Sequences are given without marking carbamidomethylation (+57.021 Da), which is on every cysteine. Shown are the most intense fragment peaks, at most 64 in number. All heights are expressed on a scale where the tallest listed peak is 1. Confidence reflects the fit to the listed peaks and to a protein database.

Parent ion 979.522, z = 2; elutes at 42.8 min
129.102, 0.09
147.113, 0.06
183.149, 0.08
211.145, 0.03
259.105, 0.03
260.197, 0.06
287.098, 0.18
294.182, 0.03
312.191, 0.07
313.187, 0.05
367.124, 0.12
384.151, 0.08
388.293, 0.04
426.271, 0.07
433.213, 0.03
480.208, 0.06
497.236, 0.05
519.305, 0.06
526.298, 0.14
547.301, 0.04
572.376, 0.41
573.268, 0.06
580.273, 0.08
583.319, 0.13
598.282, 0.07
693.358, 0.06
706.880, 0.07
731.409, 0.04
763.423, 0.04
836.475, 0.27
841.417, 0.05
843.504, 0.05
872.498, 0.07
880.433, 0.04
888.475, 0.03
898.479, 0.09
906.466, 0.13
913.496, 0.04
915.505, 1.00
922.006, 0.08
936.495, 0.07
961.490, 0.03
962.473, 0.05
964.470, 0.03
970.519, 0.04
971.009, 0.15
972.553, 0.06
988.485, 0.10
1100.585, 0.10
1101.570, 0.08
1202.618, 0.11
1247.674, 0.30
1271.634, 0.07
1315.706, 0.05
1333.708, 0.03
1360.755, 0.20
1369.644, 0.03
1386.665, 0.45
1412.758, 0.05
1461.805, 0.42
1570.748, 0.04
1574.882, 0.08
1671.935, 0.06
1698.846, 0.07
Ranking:
1. N[Deamidated]GNPITIFQERDPSKIK: 99%
Modified residues: deamidation on N1 | Elemental formula: C86H140N24O28 | Matched intensity: 63% | Bond coverage: 13 of 16 | From protein: Glyceraldehyde-3-phosphate dehydrogenase (GAPDH, P04406) | Protein positions: 70-86
Interpreted peaks:
y1-H2O: 129.102
y1: 147.113
internal-PI-CO: 183.149
internal-PI: 211.145
a3: 259.105
y2: 260.197
b3: 287.098
internal-PIT-H2O: 294.182
internal-PIT: 312.191
internal-PSK: 313.187
b4-NH3: 367.124
b4: 384.151
y3: 388.293
internal-PSKI: 426.271
b5-NH3: 480.208
b5: 497.236
y5: 572.376
b6-H2O: 580.273
b6: 598.282
b7-H2O: 693.358
y12^2: 731.409
y14^2: 836.475
y7: 843.504
b16^2: 906.466
y16-NH3^2: 913.496
y16^2: 922.006
parent-H2O^2: 970.519
parent-NH3^2: 971.009
y8: 972.553
y10: 1247.674
b11: 1271.634
y11: 1360.755
b12-NH3: 1369.644
b12: 1386.665
y12: 1461.805
b14: 1570.748
y13: 1574.882
y14: 1671.935
b15: 1698.846

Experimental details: Source organism: Homo sapiens. The sample: clinical group: histologically normal; time: adult; material: natural killer cells; extract: basic reversed-phase peptide fractionation; method: basic reversed-phase fractionation, LTQ Orbitrap Elite; fraction: 04. Fragmentation = HCD.